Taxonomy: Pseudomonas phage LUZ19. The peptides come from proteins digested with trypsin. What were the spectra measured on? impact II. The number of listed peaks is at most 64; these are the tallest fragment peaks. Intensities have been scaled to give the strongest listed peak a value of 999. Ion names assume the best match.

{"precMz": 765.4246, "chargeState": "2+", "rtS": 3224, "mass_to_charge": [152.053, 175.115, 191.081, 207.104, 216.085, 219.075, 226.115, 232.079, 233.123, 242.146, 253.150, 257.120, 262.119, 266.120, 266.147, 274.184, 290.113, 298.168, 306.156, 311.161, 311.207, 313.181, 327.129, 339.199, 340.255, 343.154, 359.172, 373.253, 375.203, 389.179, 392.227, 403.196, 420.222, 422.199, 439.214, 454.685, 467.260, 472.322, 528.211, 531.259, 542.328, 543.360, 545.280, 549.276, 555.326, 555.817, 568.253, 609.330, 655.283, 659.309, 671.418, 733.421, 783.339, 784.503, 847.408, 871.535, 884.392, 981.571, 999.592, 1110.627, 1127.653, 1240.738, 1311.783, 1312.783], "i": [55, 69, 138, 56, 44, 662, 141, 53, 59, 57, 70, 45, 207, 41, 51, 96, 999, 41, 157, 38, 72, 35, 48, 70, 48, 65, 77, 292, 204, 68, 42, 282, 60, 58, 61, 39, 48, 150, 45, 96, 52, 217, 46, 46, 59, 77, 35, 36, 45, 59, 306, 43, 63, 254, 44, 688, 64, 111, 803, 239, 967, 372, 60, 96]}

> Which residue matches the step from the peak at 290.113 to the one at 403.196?
With a residue mass of 113.084, leucine or isoleucine (L/I) matches the gap of 113.083.

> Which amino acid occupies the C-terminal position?
R, that is, arginine.

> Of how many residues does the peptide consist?
Its length is 14 residues.

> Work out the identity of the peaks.
274.184	y2
373.253	y3
472.322	y4
543.360	y5
671.418	y6
784.503	y7
871.535	y8
999.592	y9
1127.653	y10
1240.738	y11
1311.783	y12
290.113	b3
403.196	b4
531.259	b5
659.309	b6
981.571	y9-H2O
1110.627	y10-NH3
555.326	y10-H2O(2+)
555.817	y10-NH3(2+)
339.199	b4-CH4SO
467.260	b5-CH4SO
191.081	a2
262.119	a3
375.203	a4
733.421	precursor-CH4SO(2+)
1312.783	y12 M+1

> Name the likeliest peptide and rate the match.
* M[Oxidation]AAIQQSLQAVVVR, probability 99%